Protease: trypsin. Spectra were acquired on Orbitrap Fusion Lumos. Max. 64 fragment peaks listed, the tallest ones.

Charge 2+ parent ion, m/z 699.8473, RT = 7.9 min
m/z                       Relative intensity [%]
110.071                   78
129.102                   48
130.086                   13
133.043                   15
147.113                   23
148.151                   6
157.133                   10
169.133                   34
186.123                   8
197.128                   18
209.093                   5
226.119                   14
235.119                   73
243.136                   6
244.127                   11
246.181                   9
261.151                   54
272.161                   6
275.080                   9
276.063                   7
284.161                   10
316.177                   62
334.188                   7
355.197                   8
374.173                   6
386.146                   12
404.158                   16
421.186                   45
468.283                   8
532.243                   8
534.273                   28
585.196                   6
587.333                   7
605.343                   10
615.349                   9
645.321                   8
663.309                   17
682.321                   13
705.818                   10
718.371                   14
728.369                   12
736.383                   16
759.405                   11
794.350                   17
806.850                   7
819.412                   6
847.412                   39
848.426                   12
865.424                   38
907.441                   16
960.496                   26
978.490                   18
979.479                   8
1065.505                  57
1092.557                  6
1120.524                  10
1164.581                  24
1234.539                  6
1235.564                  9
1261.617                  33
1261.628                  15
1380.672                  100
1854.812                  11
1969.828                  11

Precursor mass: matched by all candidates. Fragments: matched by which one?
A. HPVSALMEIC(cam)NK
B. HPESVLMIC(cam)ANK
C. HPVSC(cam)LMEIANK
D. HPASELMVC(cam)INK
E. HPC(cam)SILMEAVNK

HPVSALMEIC(cam)NK, candidate A.

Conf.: almost certain
Matched peaks: y1 at 147.113; y2 at 261.151; y3 at 421.186; y4 at 534.273; y5 at 663.309; y6 at 794.350; y7 at 907.441; y9 at 1065.505; y10 at 1164.581; y11 at 1261.628; b2 at 235.119; b3 at 334.188; b6 at 605.343; b7 at 736.383; b8 at 865.424; b9 at 978.490; y1-H2O at 129.102; y1-NH3 at 130.086; y2-NH3 at 244.127; y3-NH3 at 404.158; b3-H2O at 316.177; b6-H2O at 587.333; b7-H2O at 718.371; b8-H2O at 847.412; b9-H2O at 960.496; b10-H2O at 1120.524; b11-NH3 at 1235.564; internal-PV-CO at 169.133; internal-PV at 197.128; internal-EI at 243.136; internal-SAL at 272.161; internal-C(cam)N at 275.080; internal-PVS at 284.161; internal-PVSA at 355.197; internal-LME at 374.173; internal-PVSAL at 468.283; imm H at 110.071; imm C(cam) at 133.043